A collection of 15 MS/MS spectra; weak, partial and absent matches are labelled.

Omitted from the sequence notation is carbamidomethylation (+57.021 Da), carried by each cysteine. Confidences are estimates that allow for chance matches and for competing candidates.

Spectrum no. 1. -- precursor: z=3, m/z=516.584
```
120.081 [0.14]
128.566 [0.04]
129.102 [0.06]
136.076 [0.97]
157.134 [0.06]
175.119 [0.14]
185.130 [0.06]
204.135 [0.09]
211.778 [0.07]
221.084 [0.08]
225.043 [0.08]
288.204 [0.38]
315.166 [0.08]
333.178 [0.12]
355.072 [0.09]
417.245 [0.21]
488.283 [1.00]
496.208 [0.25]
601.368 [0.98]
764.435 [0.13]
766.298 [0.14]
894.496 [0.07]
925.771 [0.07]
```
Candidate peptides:
- ETYFNEYLAELR | firm
Monoisotopic mass: 1546.7304 Da
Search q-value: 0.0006
Neutral mass: 1546.730 Da
Matched peaks:
120.081 → F immonium
136.076 → Y immonium
157.134 → internal LA-CO
175.119 → y1
185.130 → internal LA
288.204 → y2
417.245 → y3
488.283 → y4
601.368 → y5
764.435 → y6
766.298 → b6-H2O

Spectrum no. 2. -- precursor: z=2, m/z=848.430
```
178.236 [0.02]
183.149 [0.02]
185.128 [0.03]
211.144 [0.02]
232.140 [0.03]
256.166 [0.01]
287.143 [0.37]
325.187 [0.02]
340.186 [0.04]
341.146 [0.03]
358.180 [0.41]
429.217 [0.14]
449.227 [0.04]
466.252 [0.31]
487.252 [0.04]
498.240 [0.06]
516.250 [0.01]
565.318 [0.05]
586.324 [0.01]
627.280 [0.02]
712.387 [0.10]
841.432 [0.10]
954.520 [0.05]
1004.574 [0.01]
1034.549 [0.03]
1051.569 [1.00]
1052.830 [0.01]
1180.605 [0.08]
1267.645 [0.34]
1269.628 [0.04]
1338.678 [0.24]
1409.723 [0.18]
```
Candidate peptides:
- [Acetyl]-MIAASEPLEFVPHGR | firm
Monoisotopic mass: 1694.8450 Da
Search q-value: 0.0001
Neutral mass: 1694.845 Da
Matched peaks:
183.149 → internal PL-CO
185.128 → internal IA
211.144 → internal PL
232.140 → y2
256.166 → internal IAA
287.143 → b2
340.186 → internal EPL
358.180 → b3
429.217 → b4
449.227 → y4-NH3
466.252 → y4
487.252 → internal PLEF
498.240 → b5-H2O
516.250 → b5
565.318 → y5
586.324 → internal PLEFV
627.280 → b6-H2O
712.387 → y6
841.432 → y7
954.520 → y8
1034.549 → y9-NH3
1051.569 → y9
1180.605 → y10
1267.645 → y11
1338.678 → y12
1409.723 → y13

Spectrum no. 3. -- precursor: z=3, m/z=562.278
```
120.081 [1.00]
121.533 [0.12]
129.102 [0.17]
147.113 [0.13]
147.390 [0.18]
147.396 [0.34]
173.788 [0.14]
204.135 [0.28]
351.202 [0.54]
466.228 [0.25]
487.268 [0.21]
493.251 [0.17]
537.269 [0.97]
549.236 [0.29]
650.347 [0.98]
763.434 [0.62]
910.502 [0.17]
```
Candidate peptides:
- ESFANPEFLIADFGK | firm
Monoisotopic mass: 1683.8144 Da
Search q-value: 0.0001
Neutral mass: 1683.812 Da
Matched peaks:
120.081 → F immonium
129.102 → y1-H2O
147.113 → y1
204.135 → y2
351.202 → y3
466.228 → y4
537.269 → y5
549.236 → b5
650.347 → y6
763.434 → y7
910.502 → y8

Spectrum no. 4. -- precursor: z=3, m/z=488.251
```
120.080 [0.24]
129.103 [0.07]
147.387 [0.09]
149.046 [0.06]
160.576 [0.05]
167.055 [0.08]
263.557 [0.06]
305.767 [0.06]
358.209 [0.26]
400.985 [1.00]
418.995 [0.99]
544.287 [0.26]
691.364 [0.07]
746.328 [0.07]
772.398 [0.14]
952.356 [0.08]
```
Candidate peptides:
- RTAQSFNAQTPGGK | tentative
Neutral mass: 1461.731 Da
Matched peaks:
120.080 → F immonium
129.103 → y1-H2O
358.209 → y4
544.287 → b5
691.364 → b6
772.398 → y8

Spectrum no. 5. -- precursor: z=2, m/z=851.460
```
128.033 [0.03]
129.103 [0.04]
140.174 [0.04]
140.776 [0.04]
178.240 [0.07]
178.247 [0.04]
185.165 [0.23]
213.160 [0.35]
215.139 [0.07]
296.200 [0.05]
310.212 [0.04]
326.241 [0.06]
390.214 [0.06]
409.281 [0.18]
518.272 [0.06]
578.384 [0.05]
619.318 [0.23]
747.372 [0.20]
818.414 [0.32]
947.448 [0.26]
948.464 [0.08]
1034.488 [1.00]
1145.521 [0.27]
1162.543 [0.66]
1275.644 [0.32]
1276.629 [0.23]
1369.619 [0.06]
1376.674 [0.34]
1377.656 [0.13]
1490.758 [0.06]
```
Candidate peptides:
- VLLTLQSEAQTGASGAR | firm
Monoisotopic mass: 1700.9057 Da
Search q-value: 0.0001
Neutral mass: 1700.905 Da
Matched peaks:
185.165 → a2
213.160 → b2
215.139 → internal LT
326.241 → b3
390.214 → y4
409.281 → b4-H2O
518.272 → y6
619.318 → y7
747.372 → y8
818.414 → y9
947.448 → y10
1034.488 → y11
1145.521 → y12-NH3
1162.543 → y12
1275.644 → y13
1376.674 → y14

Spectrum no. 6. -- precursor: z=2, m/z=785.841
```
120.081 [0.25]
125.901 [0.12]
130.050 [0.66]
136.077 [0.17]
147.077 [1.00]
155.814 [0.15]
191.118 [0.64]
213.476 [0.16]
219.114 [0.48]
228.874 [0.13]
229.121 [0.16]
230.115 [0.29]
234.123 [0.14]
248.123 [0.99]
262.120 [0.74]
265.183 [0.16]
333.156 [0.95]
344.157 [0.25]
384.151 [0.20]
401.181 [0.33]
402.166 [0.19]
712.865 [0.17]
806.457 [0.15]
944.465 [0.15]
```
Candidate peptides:
- AFNFNSEENVGNTQ | good
Monoisotopic mass: 1569.6696 Da
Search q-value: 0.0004
Neutral mass: 1569.667 Da
Matched peaks:
120.081 → F immonium
130.050 → y1-NH3
147.077 → y1
191.118 → a2
219.114 → b2
230.115 → y2-H2O
234.123 → internal FN-CO
248.123 → y2
262.120 → internal FN
333.156 → b3
344.157 → y3-H2O
401.181 → y4-H2O
402.166 → y4-NH3

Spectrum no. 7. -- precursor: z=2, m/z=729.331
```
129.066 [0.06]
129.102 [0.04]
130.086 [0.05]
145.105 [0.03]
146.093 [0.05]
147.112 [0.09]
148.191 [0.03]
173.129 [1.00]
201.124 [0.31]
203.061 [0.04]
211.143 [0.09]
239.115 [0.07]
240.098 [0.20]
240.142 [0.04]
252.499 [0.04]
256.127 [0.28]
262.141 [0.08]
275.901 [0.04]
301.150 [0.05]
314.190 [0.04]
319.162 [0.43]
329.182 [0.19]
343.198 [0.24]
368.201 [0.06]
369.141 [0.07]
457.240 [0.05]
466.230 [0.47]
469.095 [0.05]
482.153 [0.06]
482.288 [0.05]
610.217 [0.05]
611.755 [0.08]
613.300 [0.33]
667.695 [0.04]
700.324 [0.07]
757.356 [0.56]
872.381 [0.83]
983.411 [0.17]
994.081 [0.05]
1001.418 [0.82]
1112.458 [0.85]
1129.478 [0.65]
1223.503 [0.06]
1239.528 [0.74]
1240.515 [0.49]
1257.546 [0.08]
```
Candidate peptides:
- SLQQEDGSFFGDK | firm
Monoisotopic mass: 1456.6470 Da
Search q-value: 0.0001
Neutral mass: 1456.647 Da
Matched peaks:
129.102 → y1-H2O
130.086 → y1-NH3
147.112 → y1
173.129 → a2
201.124 → b2
262.141 → y2
301.150 → y3-H2O
319.162 → y3
329.182 → b3
457.240 → b4
466.230 → y4
613.300 → y5
700.324 → y6
757.356 → y7
872.381 → y8
983.411 → y9-H2O
1001.418 → y9
1112.458 → y10-NH3
1129.478 → y10
1239.528 → y11-H2O
1240.515 → y11-NH3
1257.546 → y11

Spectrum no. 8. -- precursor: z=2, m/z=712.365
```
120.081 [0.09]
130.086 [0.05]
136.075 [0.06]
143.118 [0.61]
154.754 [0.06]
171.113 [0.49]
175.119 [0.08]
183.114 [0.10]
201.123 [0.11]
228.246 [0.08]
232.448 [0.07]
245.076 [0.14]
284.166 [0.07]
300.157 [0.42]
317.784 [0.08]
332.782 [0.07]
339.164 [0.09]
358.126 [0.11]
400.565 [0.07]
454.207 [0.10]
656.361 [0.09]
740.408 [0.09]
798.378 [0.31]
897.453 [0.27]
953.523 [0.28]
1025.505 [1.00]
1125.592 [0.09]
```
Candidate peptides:
- GIEVGAVNFNFEK | firm
Monoisotopic mass: 1422.7143 Da
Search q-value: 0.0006
Neutral mass: 1422.715 Da
Matched peaks:
120.081 → F immonium
130.086 → y1-NH3
143.118 → a2
171.113 → b2
300.157 → b3
740.408 → b8
798.378 → y6
897.453 → y7
1025.505 → y9

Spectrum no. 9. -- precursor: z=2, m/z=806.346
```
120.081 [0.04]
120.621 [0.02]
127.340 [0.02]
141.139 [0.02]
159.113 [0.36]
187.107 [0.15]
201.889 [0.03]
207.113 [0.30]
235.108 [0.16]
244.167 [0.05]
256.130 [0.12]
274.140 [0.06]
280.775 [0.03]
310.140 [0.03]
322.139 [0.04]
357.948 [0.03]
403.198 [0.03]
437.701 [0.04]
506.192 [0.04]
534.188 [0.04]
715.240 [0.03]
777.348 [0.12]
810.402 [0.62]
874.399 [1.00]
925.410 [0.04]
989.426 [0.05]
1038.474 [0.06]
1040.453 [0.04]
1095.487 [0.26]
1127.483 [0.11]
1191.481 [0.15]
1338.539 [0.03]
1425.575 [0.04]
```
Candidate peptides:
- SVSFSDDPPDM[Oxidation]SSPK | firm
Monoisotopic mass: 1610.6770 Da
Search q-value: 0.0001
Neutral mass: 1610.677 Da
Matched peaks:
120.081 → F immonium
159.113 → a2
187.107 → b2
207.113 → internal SF-CO
235.108 → internal SF
244.167 → y2
256.130 → b3-H2O
274.140 → b3
310.140 → internal DPP
322.139 → internal SFS
403.198 → b4-H2O
437.701 → y8++
534.188 → internal PDM[Oxidation]SS
777.348 → y7
810.402 → y8-CH4SO
874.399 → y8
989.426 → y9
1040.453 → y10-CH4SO
1127.483 → y11-CH4SO
1191.481 → y11
1338.539 → y12
1425.575 → y13

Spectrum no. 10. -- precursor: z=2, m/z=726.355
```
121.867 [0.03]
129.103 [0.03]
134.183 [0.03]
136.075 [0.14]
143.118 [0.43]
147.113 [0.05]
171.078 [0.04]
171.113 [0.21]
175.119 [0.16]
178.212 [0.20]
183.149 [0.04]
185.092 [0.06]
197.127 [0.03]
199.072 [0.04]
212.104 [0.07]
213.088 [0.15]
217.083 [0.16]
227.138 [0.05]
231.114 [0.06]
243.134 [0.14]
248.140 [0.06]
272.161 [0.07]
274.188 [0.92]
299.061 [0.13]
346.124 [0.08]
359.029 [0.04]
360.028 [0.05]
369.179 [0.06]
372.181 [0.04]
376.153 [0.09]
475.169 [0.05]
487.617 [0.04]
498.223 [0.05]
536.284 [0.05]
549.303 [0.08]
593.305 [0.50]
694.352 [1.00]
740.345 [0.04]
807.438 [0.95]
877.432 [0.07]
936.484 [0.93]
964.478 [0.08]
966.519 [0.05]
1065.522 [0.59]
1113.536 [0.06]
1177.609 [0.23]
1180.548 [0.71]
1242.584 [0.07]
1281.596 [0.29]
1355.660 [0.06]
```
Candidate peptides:
- GLTDEELTGFDVR | firm
Monoisotopic mass: 1450.6940 Da
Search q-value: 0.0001
Neutral mass: 1450.695 Da
Matched peaks:
143.118 → a2
171.113 → b2
175.119 → y1
199.072 → internal TD-H2O
217.083 → internal TD
243.134 → internal EL
272.161 → b3
274.188 → y2
346.124 → internal TDE
369.179 → b4-H2O
475.169 → internal TDEE
498.223 → b5-H2O
536.284 → y4
593.305 → y5
694.352 → y6
740.345 → b7-H2O
807.438 → y7
936.484 → y8
1065.522 → y9
1180.548 → y10
1281.596 → y11

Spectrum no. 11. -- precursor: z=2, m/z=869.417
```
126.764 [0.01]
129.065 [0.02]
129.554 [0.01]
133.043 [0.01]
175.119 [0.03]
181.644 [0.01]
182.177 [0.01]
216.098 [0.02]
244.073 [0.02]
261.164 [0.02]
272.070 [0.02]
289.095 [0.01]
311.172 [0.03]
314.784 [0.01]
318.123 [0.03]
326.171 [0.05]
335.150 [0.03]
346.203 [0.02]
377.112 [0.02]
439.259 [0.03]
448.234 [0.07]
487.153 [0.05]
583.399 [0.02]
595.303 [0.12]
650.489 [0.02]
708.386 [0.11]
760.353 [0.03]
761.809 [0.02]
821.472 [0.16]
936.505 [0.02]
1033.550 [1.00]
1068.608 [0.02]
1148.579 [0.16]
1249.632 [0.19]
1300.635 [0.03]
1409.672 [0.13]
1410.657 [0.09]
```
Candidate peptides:
- LSQCTDPDILFLCR | firm
Monoisotopic mass: 1736.8226 Da
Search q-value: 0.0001
Neutral mass: 1736.819 Da
Matched peaks:
133.043 → C(cam) immonium
175.119 → y1
216.098 → internal SQ
289.095 → internal QC
311.172 → b3-H2O
318.123 → y2-NH3
326.171 → internal PDI
335.150 → y2
377.112 → internal CTD
439.259 → internal PDIL
448.234 → y3
595.303 → y4
708.386 → y5
760.353 → y12-H2O++
821.472 → y6
936.505 → y7
1033.550 → y8
1148.579 → y9
1249.632 → y10

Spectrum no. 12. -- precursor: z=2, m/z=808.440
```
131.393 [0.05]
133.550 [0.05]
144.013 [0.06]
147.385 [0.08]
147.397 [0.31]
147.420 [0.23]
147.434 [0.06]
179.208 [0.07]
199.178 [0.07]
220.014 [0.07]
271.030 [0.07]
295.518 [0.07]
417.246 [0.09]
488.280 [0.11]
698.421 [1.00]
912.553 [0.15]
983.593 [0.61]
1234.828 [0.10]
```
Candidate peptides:
- VTDM[Oxidation]GIATIPLAGNVK | good
Monoisotopic mass: 1614.8651 Da
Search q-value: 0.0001
Neutral mass: 1614.865 Da
Matched peaks:
417.246 → y4
488.280 → y5
698.421 → y7
912.553 → y9
983.593 → y10

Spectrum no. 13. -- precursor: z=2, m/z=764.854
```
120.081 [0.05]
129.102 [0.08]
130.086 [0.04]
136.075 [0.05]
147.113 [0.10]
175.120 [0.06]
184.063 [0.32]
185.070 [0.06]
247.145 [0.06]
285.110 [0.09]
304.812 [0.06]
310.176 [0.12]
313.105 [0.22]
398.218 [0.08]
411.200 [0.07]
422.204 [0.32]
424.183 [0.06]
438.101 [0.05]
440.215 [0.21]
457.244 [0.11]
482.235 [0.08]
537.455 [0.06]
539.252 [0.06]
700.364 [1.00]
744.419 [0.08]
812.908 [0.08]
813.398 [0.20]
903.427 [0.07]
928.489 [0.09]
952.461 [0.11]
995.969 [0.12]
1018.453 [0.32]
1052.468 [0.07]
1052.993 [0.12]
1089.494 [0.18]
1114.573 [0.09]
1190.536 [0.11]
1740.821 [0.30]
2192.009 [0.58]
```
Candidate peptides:
- [Gln->pyro-Glu]-QNLTADEMSVFYK | firm
Monoisotopic mass: 1527.6915 Da
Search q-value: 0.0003
Neutral mass: 1527.693 Da
Matched peaks:
120.081 → F immonium
129.102 → y1-H2O
130.086 → y1-NH3
136.075 → Y immonium
147.113 → y1
310.176 → y2
422.204 → b4-H2O
440.215 → b4
457.244 → y3
903.427 → y7
1018.453 → y8
1089.494 → y9
1190.536 → y10

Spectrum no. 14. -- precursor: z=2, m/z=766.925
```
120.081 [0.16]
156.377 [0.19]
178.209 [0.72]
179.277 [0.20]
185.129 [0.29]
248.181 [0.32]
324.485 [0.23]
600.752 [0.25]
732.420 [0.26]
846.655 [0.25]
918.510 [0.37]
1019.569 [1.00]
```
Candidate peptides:
- LATDLTSVLEELTK | good
Monoisotopic mass: 1531.8345 Da
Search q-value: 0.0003
Neutral mass: 1531.835 Da
Matched peaks:
185.129 → b2
732.420 → y6
918.510 → y8
1019.569 → y9

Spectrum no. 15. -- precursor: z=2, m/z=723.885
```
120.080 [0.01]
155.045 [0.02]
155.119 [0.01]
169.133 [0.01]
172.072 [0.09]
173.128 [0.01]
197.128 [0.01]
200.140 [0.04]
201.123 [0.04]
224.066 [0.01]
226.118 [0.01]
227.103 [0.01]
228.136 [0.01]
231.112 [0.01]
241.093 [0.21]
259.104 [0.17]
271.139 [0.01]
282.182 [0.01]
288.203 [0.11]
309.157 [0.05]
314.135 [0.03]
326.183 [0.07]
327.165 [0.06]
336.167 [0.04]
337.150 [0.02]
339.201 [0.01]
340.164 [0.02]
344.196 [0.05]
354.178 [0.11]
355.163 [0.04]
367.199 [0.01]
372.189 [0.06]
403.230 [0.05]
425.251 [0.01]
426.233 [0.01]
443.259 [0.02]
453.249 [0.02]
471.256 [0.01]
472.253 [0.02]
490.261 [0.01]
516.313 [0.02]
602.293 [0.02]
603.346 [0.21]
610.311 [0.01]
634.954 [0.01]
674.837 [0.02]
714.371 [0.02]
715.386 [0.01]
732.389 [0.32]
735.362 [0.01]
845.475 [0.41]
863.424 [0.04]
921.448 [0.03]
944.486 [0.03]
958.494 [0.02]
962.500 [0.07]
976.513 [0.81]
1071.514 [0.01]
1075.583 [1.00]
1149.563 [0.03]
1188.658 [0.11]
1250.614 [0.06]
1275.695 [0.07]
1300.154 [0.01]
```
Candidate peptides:
- GNSIVMLESLDRI | firm
Monoisotopic mass: 1445.7548 Da
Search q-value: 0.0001
Neutral mass: 1445.755 Da
Matched peaks:
155.045 → b2-NH3
172.072 → b2
173.128 → internal SI-CO
201.123 → internal SI
241.093 → b3-H2O
259.104 → b3
288.203 → y2
354.178 → b4-H2O
355.163 → b4-NH3
372.189 → b4
403.230 → y3
443.259 → a5
453.249 → b5-H2O
471.256 → b5
472.253 → internal SLDR
516.313 → y4
602.293 → b6
603.346 → y5
715.386 → b7
732.389 → y6
845.475 → y7
958.494 → y8-H2O
976.513 → y8
1075.583 → y9
1188.658 → y10
1275.695 → y11

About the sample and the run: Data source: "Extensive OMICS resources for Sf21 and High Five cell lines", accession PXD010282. The study covers Spodoptera frugiperda and Trichoplusia ni. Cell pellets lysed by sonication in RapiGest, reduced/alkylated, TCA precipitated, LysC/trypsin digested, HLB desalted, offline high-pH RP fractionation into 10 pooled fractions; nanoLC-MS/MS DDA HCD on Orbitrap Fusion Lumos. The peptides come from proteins digested with trypsin. The peak lists were processed by MaxQuant, which moves fragments of known charge to their 1+ m/z.